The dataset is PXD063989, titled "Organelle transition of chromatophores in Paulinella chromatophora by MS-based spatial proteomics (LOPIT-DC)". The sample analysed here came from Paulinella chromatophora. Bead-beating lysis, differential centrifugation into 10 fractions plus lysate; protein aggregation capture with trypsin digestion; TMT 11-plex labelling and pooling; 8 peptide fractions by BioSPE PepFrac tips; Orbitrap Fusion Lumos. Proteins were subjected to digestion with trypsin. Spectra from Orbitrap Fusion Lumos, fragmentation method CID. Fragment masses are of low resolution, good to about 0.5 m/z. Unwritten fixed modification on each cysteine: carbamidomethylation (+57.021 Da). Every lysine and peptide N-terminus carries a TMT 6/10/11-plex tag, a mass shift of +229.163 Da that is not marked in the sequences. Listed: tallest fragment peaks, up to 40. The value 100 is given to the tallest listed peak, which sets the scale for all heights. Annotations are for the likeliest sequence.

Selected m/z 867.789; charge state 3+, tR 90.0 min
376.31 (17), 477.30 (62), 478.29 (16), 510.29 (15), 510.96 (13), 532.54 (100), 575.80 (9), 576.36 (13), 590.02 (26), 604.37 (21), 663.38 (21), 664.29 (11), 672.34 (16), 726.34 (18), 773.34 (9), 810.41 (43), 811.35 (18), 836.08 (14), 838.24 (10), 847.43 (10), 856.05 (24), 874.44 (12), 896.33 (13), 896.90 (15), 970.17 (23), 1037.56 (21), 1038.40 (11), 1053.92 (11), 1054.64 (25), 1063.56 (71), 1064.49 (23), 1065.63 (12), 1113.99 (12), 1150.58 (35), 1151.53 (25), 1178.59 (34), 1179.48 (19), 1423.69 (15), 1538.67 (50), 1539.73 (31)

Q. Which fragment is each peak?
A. y8(2+) = 532.54; y8 = 1063.56; y2 = 477.30; b13 = 1538.67; y5 = 810.41; b9 = 1150.58; y9 = 1178.59; b13 M+1 = 1539.73; y9(2+) = 590.02; b9 M+1 = 1151.53; b17(2+) = 970.17; y8 M+1 = 1064.49; b10(2+) = 604.37; y4 = 663.38; b8 = 1037.56; y9 M+1 = 1179.48; y5 M+1 = 811.35; y12(2+) = 726.34; y1 = 376.31; b5 = 672.34; y2 M+1 = 478.29; b12 = 1423.69; b16(2+) = 896.90; y3 = 576.36; b7 = 874.44; b20(2+) = 1113.99; b19-18(2+) = 1053.92; y4 M+1 = 664.29; b8 M+1 = 1038.40; b9(2+) = 575.80; b6 = 773.34

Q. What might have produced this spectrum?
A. ANSGITTYLGSEDPGVM(ox)SVTK (0.99)

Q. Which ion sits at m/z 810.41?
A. The ion y5 gives the peak at m/z 810.41; it corresponds to the last 5 residues (MSVTK), charge 1+.

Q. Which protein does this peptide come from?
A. Transaldolase (PCC_0888, B1X5S8), residues 191 to 211.

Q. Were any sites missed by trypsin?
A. No, none.

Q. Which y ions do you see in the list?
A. y1, y2, y3, y4, y5, y8, y9 and y12.